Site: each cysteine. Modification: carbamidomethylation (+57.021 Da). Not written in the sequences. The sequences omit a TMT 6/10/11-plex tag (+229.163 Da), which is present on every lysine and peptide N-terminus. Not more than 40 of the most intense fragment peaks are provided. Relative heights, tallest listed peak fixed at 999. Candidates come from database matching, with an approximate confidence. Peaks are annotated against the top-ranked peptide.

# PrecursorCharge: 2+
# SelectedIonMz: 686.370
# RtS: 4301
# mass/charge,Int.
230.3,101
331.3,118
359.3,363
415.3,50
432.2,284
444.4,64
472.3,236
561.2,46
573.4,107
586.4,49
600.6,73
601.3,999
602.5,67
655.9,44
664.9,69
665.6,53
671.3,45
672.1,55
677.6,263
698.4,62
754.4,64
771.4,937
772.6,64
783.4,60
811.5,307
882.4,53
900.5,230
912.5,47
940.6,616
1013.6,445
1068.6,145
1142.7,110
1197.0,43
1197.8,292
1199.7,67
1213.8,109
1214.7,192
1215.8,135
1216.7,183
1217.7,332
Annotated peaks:
mz,ion
331.3,a1
359.3,b1
415.3,y3-17
432.2,y3
444.4,a2
472.3,b2
561.2,y4
573.4,a3
601.3,b3
602.5,b3 M+1
677.6,parent-18(2+)
698.4,b4
754.4,y6-17
771.4,y6
811.5,b5
882.4,y7-18
900.5,y7
912.5,a6
940.6,b6
1013.6,y8
1068.6,b7
1197.8,b8
Possible identities:
1. EIEPLEQER | 99%
Calculated mass: 1370.7244 Da; Intensity explained: 76%; Bonds covered: 8 of 8; Source protein: Cytosolic iron-sulfur protein assembly protein CIAO1 homolog (PAPYR_1294, A0ABQ8USK4); Position in protein: 489-497; Species: Paratrimastix pyriformis; Neutral mass: 1370.725 Da; Residues whose order the peaks leave open: none

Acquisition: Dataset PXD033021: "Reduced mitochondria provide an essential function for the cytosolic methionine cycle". The origin of the sample is Paratrimastix pyriformis. Experimental condition: material: cells; tmt channels: differential centrifugation subcellular fractions (LOPIT). Peptides were generated by digestion with trypsin. Acquired on Orbitrap Fusion with CID. Fragment masses are of low resolution, good to about 0.5 m/z.